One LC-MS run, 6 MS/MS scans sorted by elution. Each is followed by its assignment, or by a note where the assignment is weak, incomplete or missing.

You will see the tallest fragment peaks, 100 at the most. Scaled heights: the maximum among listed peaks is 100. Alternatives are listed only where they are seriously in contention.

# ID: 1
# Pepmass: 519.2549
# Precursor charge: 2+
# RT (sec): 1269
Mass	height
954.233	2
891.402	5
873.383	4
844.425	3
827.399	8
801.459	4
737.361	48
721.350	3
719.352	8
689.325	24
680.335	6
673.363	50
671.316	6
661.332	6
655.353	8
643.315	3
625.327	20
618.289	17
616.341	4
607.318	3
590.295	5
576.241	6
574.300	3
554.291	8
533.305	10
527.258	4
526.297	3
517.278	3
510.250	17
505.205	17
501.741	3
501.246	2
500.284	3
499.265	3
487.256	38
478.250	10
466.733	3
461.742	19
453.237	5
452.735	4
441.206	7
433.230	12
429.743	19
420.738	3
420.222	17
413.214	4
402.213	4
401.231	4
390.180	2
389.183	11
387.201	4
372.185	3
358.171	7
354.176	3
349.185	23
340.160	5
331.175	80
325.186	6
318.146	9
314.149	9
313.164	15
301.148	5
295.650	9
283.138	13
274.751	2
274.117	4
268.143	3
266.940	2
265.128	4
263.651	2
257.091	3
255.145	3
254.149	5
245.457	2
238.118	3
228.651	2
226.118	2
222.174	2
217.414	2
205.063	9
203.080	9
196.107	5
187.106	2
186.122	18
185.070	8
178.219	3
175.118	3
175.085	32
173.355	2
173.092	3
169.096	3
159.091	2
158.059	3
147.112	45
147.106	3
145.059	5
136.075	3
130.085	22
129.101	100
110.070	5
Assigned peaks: {"129.101": "y1-H2O", "130.085": "y1-NH3", "145.059": "a2", "147.112": "y1", "159.091": "immonium W", "283.138": "b3-H2O", "301.148": "b3", "318.146": "GM[+15.9949]I internal", "331.175": "y2-H2O", "340.160": "b4-H2O", "349.185": "y2", "358.171": "b4", "387.201": "IAW[+15.9949] internal", "389.183": "GM[+15.9949]IA internal", "390.180": "GKGM[+15.9949] internal", "401.231": "y7-CH4SO++", "402.213": "y3-H2O", "420.222": "y3", "429.743": "y8-CH4SO++", "433.230": "y7++", "441.206": "b5-CH4SO", "461.742": "y8++", "487.256": "parent-CH4SO++", "505.205": "b5", "510.250": "parent-H2O++", "533.305": "y4", "554.291": "b6-CH4SO", "590.295": "a6", "616.341": "y5-CH4SO", "618.289": "b6", "625.327": "b7-CH4SO", "661.332": "a7", "671.316": "b7-H2O", "673.363": "y6-CH4SO", "680.335": "y5", "689.325": "b7", "737.361": "y6", "801.459": "y7-CH4SO", "827.399": "b8-CH4SO", "873.383": "b8-H2O", "891.402": "b8"}
Suggested sequence: DGKGM[+15.9949]IAW[+15.9949]K
Est. probability: 0.90
Modified residues: oxidation on M5 and oxidation on W8; Chemical formula: C45H72N12O14S; Precursor error: -5.7 ppm; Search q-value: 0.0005; Measured neutral mass: 1036.495 Da

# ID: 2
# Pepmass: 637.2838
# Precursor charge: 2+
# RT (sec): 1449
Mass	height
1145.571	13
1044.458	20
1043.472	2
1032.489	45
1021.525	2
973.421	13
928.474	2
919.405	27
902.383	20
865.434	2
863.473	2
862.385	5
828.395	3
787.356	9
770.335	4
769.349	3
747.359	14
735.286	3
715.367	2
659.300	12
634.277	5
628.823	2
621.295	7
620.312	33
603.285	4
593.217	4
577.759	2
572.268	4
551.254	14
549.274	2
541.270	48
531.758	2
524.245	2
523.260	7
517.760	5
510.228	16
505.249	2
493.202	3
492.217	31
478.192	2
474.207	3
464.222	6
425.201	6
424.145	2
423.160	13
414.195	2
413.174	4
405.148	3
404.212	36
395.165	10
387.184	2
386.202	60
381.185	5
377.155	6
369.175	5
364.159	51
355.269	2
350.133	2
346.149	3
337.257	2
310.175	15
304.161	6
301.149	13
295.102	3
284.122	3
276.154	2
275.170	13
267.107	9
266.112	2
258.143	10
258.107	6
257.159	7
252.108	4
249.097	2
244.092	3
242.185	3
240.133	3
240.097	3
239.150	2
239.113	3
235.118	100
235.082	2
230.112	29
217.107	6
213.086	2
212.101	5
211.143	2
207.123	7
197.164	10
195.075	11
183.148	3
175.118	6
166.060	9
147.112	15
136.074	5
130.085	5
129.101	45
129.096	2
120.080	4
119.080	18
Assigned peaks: {"120.080": "immonium F", "129.101": "y1-H2O", "130.085": "y1-NH3", "136.074": "immonium Y", "147.112": "y1", "212.101": "b2-H2O", "213.086": "b2-NH3", "230.112": "b2", "284.122": "b3-NH3", "301.149": "b3", "310.175": "y2", "425.201": "y3", "572.268": "y4", "577.759": "y10-H2O++", "659.300": "y5", "769.349": "y6-H2O", "770.335": "y6-NH3", "787.356": "y6", "902.383": "y7", "973.421": "y8", "1044.458": "y9"}
Suggested sequence: TQAAN[+0.9840]QSFDYK
Est. probability: 0.99
Modified residues: deamidation on N5; Chemical formula: C55H80N14O21; Precursor error: -7.2 ppm; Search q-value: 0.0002; Measured neutral mass: 1272.553 Da

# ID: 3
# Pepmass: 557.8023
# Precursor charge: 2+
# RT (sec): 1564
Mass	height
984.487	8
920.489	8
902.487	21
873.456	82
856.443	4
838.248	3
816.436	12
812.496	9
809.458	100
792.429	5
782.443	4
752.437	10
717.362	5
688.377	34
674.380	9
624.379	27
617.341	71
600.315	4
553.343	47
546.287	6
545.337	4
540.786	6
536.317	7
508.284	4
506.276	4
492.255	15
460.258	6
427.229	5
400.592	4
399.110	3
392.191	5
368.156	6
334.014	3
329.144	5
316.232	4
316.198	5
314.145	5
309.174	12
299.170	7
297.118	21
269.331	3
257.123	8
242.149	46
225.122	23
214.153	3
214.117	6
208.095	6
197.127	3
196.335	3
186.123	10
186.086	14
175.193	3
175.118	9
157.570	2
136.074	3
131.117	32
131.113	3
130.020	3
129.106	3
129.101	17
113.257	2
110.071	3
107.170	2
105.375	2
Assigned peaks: {"186.086": "QG internal", "186.123": "y1-NH3", "214.153": "a2", "225.122": "b2-NH3", "242.149": "b2", "257.123": "GQA internal", "299.170": "b3", "309.174": "y5++", "314.145": "QGQ internal", "316.232": "y2", "427.229": "b4", "553.343": "y5-CH4SO", "600.315": "y5-NH3", "617.341": "y5", "624.379": "y6-CH4SO", "688.377": "y6", "752.437": "y7-CH4SO", "809.458": "y8-CH4SO", "816.436": "y7", "873.456": "y8", "984.487": "y9-NH3"}
Suggested sequence: LQGQAPGM[+15.9949]LR[+28.0313]
Est. probability: 0.55
Not ruled out: LQGQAP[+15.9949]GMLR[+28.0313] (confidence 0.20)
The peaks do not settle the modification site.
Measured neutral mass: 1113.590 Da

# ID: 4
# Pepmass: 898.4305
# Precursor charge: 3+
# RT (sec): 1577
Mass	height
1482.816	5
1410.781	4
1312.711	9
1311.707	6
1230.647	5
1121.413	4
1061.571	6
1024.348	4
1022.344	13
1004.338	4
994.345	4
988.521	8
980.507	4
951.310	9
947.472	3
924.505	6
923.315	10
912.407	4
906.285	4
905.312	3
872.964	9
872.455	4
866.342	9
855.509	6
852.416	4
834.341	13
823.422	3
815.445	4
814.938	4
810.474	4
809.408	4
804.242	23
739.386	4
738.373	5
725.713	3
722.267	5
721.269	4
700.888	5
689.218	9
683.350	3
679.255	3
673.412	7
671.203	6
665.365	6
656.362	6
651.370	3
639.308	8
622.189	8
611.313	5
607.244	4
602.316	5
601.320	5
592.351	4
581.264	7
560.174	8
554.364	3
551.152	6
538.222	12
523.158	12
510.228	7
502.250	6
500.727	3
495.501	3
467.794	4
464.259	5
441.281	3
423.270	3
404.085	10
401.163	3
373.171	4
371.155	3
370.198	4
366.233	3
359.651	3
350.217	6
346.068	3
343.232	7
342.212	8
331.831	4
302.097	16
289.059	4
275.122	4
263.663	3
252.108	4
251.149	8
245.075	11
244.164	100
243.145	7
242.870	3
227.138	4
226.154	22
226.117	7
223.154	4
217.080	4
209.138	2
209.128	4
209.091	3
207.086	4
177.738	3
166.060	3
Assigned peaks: {"217.080": "a2", "226.154": "y2-H2O", "227.138": "y2-NH3", "244.164": "y2", "245.075": "b2", "302.097": "b3", "342.212": "VNK internal", "343.232": "y3", "350.217": "VHL internal", "373.171": "a4", "401.163": "b4", "404.085": "HC[+47.9847]D internal", "441.281": "VNKV internal", "464.259": "HLVN internal", "467.794": "y8++", "502.250": "HLHN internal", "510.228": "a5", "538.222": "b5", "551.152": "HC[+47.9847]DF internal", "671.203": "b6-H2O", "689.218": "b6", "804.242": "b7", "923.315": "a8", "951.310": "b8", "994.345": "a9", "1004.338": "b9-H2O", "1022.344": "b9", "1121.413": "b10"}
Suggested sequence: DEGVHC[+47.9847]DFAVHLHNHHLVNKVPK
Est. probability: 0.90
Modified residues: trioxidation on C6; Chemical formula: C117H177N37O35S; Precursor error: -8.6 ppm; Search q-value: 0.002; Measured neutral mass: 2692.270 Da

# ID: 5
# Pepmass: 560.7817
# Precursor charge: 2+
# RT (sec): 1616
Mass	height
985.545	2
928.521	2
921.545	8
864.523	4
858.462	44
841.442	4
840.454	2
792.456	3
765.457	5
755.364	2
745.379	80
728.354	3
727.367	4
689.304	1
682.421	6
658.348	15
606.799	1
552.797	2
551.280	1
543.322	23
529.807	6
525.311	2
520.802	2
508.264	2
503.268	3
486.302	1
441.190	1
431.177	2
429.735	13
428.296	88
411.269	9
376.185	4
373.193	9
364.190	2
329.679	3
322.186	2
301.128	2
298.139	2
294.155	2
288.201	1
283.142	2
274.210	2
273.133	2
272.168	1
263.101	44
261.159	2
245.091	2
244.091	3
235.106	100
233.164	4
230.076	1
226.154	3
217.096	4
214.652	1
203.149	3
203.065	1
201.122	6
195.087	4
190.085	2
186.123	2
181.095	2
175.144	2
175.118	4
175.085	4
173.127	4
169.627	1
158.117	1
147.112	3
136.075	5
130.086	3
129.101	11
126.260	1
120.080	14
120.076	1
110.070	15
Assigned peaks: {"120.080": "immonium F", "173.127": "LS-CO internal", "186.123": "y1-NH3", "201.122": "LS internal", "203.065": "SD internal", "203.149": "y1", "226.154": "PK internal", "233.164": "FL-CO internal", "235.106": "a2", "245.091": "b2-H2O", "261.159": "FL internal", "263.101": "b2", "329.679": "y5++", "364.190": "y6-H2O++", "373.193": "y6++", "376.185": "b3", "411.269": "y3-NH3", "428.296": "y3", "429.735": "y7++", "431.177": "LSDD internal", "503.268": "y8++", "525.311": "y4-H2O", "543.322": "y4", "658.348": "y5", "727.367": "y6-H2O", "728.354": "y6-NH3", "745.379": "y6", "840.454": "y7-H2O", "841.442": "y7-NH3", "858.462": "y7"}
Suggested sequence: DFLSDDPKR[+28.0313]
Est. probability: 0.60
Not ruled out: DFLSDDPK[+28.0313]R (confidence 0.25)
The peaks do not settle the modification site.
Measured neutral mass: 1119.549 Da

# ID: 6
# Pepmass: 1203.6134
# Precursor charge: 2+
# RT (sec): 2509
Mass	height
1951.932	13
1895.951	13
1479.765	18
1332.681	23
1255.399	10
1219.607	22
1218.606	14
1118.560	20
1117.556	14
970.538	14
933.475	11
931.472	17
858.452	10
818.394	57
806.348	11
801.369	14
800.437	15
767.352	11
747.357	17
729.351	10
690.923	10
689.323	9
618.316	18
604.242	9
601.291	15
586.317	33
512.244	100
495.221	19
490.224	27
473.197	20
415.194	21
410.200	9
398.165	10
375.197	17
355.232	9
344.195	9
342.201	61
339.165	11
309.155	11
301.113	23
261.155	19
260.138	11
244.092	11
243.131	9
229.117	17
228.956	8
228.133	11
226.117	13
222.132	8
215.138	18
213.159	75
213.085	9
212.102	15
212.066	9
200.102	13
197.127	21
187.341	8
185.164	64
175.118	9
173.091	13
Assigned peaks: {"173.091": "TA internal", "185.164": "a2", "197.127": "LT-H2O internal", "213.159": "b2", "215.138": "LT internal", "228.133": "IGG internal", "229.117": "VE internal", "243.131": "EI internal", "244.092": "GAD internal", "261.155": "y2", "301.113": "GGAD internal", "342.201": "b3", "375.197": "y3", "473.197": "y4-NH3", "490.224": "y4", "601.291": "y5-NH3", "618.316": "y5", "729.351": "y6-H2O", "747.357": "y6", "801.369": "y7-NH3", "818.394": "y7", "931.472": "y8", "1117.556": "y9", "1118.560": "y9 isotope", "1218.606": "y10", "1219.607": "y10 isotope"}
Suggested sequence: IVEIGGADTAFLTWIAEKDNNK via the M+1 peak
Est. probability: 0.99
Modified residues: none; Chemical formula: C108H169N27O35; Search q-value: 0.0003; Measured neutral mass: 2405.212 Da (M+1 peak)

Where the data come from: The origin of the sample is Flavobacterium johnsoniae UW101. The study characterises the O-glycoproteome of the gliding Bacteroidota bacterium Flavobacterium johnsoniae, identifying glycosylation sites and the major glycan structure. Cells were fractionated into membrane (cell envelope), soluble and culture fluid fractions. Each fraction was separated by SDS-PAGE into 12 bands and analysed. Sample conditions: strain: UW101; material: soluble fraction; extract: SDS-PAGE gel bands, trypsin digest. Protease: trypsin. Mass spectrometer: Orbitrap Fusion Lumos.